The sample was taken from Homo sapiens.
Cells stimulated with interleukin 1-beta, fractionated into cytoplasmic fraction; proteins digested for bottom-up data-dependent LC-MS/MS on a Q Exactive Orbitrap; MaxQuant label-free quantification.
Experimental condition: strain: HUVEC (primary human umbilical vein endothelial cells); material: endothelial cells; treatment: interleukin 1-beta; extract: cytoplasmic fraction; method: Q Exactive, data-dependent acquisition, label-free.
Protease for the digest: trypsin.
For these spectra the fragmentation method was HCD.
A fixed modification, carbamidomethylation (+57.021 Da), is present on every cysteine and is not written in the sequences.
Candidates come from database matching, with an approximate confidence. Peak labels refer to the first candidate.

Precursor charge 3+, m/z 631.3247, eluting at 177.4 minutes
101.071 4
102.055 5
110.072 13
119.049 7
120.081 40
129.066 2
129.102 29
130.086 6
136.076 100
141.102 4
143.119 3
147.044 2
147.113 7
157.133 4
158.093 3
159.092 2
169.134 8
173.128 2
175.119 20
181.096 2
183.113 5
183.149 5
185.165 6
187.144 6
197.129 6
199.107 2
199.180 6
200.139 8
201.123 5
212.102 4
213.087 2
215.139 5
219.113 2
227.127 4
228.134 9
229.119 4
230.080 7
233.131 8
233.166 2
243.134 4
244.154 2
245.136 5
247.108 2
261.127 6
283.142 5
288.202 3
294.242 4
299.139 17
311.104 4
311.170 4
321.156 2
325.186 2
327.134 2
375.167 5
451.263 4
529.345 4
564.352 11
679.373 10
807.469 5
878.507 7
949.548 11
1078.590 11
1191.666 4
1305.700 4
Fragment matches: 175.119 = y(1) +R, 451.263 = y(3) +LY, 564.352 = y(4) +L, 679.373 = y(5) +D, 807.469 = y(6) +K, 878.507 = y(7) +A, 949.548 = y(8) +A, 1078.590 = y(9) +E, 1191.666 = y(10) +I, 1305.700 = y(11) +N, 327.134 = b(2) +YY, 158.093 = y(1)-NH3, 321.156 = y(2)-NH3, 299.139 = a(2), 200.139 = AK internal, 201.123 = DL-CO internal, 215.139 = IE-CO internal, 228.134 = LN internal, 229.119 = DL internal, 233.131 = M[+15.9949]L-CO internal, 243.134 = IE internal, 261.127 = M[+15.9949]L internal, 311.104 = YM[+15.9949] internal, 375.167 = M[+15.9949]LN internal, 102.055 = imm. E, 136.076 = imm. Y
What it could be: {"YYM[+15.9949]LNIEAAKDLLYR": "firm, 99%"}
Modified residues: oxidation on M3; Molecular formula: C87H134N20O25S; Calculated mass: 1890.9550 Da; Error: -1.4 ppm; Share of listed intensity explained: 55%; Bonds covered: 11 of 14; Observed mass: 1890.952 Da; Residues the ladder does not order: M3-L4, L13-Y14